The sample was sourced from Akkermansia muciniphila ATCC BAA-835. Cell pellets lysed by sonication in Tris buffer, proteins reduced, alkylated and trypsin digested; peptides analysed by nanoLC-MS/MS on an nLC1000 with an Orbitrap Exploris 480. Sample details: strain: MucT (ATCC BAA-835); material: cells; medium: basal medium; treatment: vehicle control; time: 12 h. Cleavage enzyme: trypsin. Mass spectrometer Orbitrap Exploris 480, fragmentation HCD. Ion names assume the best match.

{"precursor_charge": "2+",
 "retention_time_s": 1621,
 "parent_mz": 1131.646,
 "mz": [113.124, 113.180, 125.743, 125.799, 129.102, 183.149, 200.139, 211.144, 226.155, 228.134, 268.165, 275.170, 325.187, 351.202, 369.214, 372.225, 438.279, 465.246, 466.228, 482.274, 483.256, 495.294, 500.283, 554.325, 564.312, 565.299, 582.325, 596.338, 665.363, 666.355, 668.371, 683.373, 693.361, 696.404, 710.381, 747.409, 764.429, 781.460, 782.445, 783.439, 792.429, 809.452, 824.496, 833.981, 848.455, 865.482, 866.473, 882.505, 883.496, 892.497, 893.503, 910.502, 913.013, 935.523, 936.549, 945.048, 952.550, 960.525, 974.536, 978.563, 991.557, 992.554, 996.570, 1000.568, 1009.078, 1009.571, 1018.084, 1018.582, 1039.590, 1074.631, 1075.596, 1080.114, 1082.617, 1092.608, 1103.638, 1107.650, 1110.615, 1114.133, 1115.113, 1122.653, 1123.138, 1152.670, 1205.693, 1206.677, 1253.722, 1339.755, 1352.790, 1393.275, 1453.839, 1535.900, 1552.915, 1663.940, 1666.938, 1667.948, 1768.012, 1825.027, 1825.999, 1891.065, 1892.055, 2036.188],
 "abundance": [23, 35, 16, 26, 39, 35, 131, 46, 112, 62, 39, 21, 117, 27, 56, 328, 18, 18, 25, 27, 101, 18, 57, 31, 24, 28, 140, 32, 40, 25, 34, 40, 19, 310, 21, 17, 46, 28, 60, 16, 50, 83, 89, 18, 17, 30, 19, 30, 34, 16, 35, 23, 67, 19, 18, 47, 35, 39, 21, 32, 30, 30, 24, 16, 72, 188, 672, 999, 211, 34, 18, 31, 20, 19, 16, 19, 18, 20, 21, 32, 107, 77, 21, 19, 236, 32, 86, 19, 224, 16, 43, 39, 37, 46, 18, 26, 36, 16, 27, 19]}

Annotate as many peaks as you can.
mz,ion
275.170,y2
372.225,y3
500.283,y4
696.404,y6
824.496,y7
952.550,y8
1039.590,y9
1152.670,y10
1253.722,y11
1352.790,y12
1453.839,y13
1552.915,y14
1666.938,y15
833.981,y15^2+
1768.012,y16
1825.027,y17
913.013,y17^2+
1018.084,y19^2+
1074.631,y20^2+
228.134,b2
325.187,b3
495.294,b5
596.338,b6
710.381,b7
809.452,b8
910.502,b9
1009.571,b10
1110.615,b11
1663.940,b16
1891.065,b18
482.274,y4-H2O
483.256,y4-NH3
582.325,y5-NH3
935.523,y8-NH3
1535.900,y14-NH3
1009.078,y19-H2O^2+
693.361,b7-NH3
792.429,b8-NH3
892.497,b9-H2O
991.557,b10-H2O
992.554,b10-NH3
1092.608,b11-H2O
1205.693,b12-H2O
1206.677,b12-NH3
200.139,a2
781.460,a8
882.505,a9
1082.617,a11
1122.653,p-H2O^2+
1123.138,p-NH3^2+
183.149,internal-LP-CO
211.144,internal-LP
226.155,internal-KP
268.165,internal-PLG
369.214,internal-PLGT
1018.582,y19^2+ isotope
1667.948,y15 isotope
1892.055,b18 isotope

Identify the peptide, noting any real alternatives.
NLPLGTNVTVTISQKPVQPKQ (confidence 99%)